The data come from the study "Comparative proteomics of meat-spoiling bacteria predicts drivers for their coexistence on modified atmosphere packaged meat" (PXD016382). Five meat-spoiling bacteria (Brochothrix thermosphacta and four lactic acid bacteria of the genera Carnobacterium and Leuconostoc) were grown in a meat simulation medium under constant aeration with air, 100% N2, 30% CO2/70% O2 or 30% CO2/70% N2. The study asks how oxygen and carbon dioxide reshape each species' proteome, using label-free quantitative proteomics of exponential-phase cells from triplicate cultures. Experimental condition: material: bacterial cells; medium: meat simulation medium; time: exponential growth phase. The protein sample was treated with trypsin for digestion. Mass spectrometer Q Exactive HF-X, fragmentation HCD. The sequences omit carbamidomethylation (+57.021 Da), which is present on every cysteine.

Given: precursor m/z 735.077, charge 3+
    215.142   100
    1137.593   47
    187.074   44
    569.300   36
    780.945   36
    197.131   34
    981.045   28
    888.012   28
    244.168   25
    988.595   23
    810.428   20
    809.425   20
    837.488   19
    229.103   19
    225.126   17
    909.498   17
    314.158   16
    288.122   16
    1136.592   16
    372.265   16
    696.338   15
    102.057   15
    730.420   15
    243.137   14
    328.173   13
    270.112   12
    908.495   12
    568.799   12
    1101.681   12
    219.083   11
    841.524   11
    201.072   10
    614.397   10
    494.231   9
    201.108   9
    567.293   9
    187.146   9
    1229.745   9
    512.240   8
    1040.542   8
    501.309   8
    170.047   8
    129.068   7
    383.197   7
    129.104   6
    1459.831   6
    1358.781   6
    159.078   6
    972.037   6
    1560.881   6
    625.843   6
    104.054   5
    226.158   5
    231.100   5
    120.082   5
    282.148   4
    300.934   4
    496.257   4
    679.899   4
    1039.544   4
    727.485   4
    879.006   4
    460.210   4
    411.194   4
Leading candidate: EIGETLTTEQIFNLLEKPK
Probability correct: 0.99
Chemical formula: C99H163N23O33; Cleavages seen: 15 of 18; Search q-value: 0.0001; Order not shown by the fragments: E1-I2, G3-E4, P18-K19
Peak annotations:
ion	m/z
a2	215.142
int. GE	187.074
y13^2	780.945
y17^2	981.045
y15^2	888.012
y2	244.168
y8	988.595
y14^2	837.488
b2-18	225.126
int. GET	288.122
y3	372.265
a1	102.057
y12^2	730.420
b2	243.137
int. GET-18	270.112
y9	1101.681
y7	841.524
y5	614.397
y10	1229.745
b5-18	512.240
y4	501.309
y1-18	129.104
y12	1459.831
y11	1358.781
int. GE-28	159.078
y17-18^2	972.037
y13	1560.881
y2-18	226.158
int. ET	231.100
F immonium	120.082
b3-18	282.148
y11^2	679.899
y6	727.485
y15-18^2	879.006
int. TTEQ	460.210
b4-18	411.194